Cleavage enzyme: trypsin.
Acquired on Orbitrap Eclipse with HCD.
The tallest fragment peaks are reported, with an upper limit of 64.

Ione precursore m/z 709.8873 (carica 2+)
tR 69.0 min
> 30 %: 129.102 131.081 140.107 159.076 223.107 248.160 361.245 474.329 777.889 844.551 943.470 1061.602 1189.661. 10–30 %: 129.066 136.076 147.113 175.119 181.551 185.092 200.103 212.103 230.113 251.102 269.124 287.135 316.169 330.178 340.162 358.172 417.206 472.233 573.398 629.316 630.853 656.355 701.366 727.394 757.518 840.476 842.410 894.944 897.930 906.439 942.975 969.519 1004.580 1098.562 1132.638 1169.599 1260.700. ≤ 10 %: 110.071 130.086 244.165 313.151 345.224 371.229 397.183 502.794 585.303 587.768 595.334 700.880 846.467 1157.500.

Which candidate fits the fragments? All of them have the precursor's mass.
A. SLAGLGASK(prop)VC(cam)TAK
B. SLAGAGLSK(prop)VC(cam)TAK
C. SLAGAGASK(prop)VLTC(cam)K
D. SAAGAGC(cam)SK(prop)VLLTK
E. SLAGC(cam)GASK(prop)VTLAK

D
Match counts for b and y ions: 1 for A, 1 for B, 1 for C, 19 for D and 1 for E.

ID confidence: very likely, 90%
Explained peaks:
y1	147.113
y2	248.160
y3	361.245
y4	474.329
y5	573.398
y6	757.518
y7	844.551
y8	1004.580
y8²⁺	502.794
y9	1061.602
y10	1132.638
y11	1189.661
y11²⁺	595.334
y12	1260.700
y12²⁺	630.853
b2	159.076
b3	230.113
b4	287.135
b5	358.172
y1-H2O	129.102
y1-NH3	130.086
b3-H2O	212.103
b4-H2O	269.124
b5-H2O	340.162
b6-H2O	397.183
a2	131.081
a5	330.178
parent-H2O²⁺	700.880
internal-AG	129.066
internal-AAG	200.103
internal-SK(prop)V	371.229